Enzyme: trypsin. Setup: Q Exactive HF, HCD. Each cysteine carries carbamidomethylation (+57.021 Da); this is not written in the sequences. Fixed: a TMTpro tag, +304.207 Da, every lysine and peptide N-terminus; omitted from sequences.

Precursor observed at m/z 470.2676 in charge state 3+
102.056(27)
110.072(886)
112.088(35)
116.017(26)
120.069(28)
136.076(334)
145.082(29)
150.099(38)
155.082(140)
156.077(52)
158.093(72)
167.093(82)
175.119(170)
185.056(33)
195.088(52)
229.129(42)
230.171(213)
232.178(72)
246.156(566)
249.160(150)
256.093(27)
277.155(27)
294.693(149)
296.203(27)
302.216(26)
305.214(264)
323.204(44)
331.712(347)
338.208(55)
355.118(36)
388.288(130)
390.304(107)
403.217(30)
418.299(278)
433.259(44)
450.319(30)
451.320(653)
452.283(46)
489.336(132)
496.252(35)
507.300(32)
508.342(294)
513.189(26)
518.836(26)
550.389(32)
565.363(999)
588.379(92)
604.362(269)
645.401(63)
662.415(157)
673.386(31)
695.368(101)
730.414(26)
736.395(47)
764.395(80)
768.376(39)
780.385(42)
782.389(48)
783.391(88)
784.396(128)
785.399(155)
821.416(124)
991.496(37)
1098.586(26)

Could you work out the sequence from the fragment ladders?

The precursor ion (m/z 470.2676, charge 3+) has a neutral mass of 1407.781 Da.

y fragments, read from the C-terminus, starting with one water and one proton (19.018):
y1 451.320: +432.302 = K(+304.21)
y2 588.379: +137.059 = H
y3 645.401: +57.022 = G
y? 991.496: +346.095 = a gap that fits C(+57.02) + W (order open)
Mass difference, last y ion to MH+: 417.29 = L/I with the terminal +304.21

b ions read from the N-terminal end; the starting point is a proton (1.007):
b1 418.299: +417.292 = L/I with the terminal +304.21
b2 489.336: +71.037 = A
b3 604.362: +115.026 = D
b4 764.395: +160.033 = C(+57.02)
b5 821.416: +57.021 = G
The gap from the last b ion to the whole peptide (MH+, less water) is 569.36, which corresponds to a gap that fits H + K(+304.21) (order open)

The peptide comes out as IADCGHK, calculated mass 1407.779 Da. Telling L from I takes more than these masses.

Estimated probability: 0.99
Labelled peaks: 110.072 [immonium H]; 294.693 [y2++]; 305.214 [tag ion]; 323.204 [y3++]; 355.118 [internal CGH]; 390.304 [a1]; 403.217 [y4++]; 418.299 [b1]; 451.320 [y1]; 489.336 [b2]; 496.252 [y6++]; 588.379 [y2]; 604.362 [b3]; 645.401 [y3]; 736.395 [a4]; 764.395 [b4]; 821.416 [b5]; 991.496 [y6]